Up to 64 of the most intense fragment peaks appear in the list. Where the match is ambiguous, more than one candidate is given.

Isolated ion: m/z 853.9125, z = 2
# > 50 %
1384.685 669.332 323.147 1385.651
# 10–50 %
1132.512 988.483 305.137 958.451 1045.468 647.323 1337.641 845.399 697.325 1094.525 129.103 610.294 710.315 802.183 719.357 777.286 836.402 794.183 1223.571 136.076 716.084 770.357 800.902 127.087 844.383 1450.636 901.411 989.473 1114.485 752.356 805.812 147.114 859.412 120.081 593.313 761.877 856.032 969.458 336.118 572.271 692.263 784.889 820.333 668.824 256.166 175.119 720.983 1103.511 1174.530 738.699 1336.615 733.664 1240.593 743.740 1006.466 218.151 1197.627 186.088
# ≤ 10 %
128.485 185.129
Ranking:
1) NAHPIADPAAWEQ(deam)SAK [medium]
Neutral mass: 1705.810 Da
Matched peaks:
129.103,y1-H2O
147.114,y1
186.088,b2
218.151,y2
305.137,b3-H2O
323.147,b3
719.357,b7
752.356,y14-H2O^2
845.399,precursor-NH3^2
988.483,y9
1103.511,y10
1174.530,y11
1384.685,y13

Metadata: Proteins were cut into peptides with trypsin. Instrument: LTQ Orbitrap Elite; fragmentation: HCD.